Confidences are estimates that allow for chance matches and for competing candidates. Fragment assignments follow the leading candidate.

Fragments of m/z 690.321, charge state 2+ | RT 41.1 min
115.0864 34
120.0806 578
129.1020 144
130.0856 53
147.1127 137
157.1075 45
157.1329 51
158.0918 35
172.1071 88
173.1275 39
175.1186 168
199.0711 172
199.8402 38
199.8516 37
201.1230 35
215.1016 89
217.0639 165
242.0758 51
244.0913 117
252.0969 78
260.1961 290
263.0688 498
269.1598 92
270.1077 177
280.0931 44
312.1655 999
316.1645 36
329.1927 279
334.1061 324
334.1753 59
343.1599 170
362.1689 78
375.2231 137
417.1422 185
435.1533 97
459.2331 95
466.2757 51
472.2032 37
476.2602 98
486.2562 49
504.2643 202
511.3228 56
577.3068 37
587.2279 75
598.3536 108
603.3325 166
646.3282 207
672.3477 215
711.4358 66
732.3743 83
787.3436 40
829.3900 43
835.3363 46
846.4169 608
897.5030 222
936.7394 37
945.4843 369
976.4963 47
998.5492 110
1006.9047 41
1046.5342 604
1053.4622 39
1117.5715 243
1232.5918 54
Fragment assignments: 129.1020: y1-H2O | 130.0856: y1-NH3 | 147.1127: y1 | 173.1275: int TV-CO | 199.0711: b2-CH4SO | 201.1230: int TV | 244.0913: int NE | 260.1961: y2 | 263.0688: b2 | 270.1077: b3-CH4SO | 334.1061: b3 | 343.1599: int VNE | 375.2231: y3 | 417.1422: b4-H2O | 435.1533: b4 | 472.2032: int NEVE | 486.2562: y4-H2O | 504.2643: y4 | 603.3325: y5 | 732.3743: y6 | 829.3900: y7-NH3 | 846.4169: y7 | 945.4843: y8 | 1046.5342: y9 | 1117.5715: y10 | 1232.5918: y11
What it could be:
1) M(+15.99)DATVNEVEDLK | 0.99
Modifications: oxidation on M1; Chemical formula: C56H94N14O24S; Share of listed intensity explained: 52%; Cleavages seen: 11 of 11; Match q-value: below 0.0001; Measured neutral mass: 1378.627 Da; Order taken from the database: none

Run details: Organism: Schistosoma mansoni. Conditions of this sample: material: esophageal fragment of adult worm; time: adult, 45 days after mouse infection. Digestion: trypsin. Acquired on Q Exactive HF.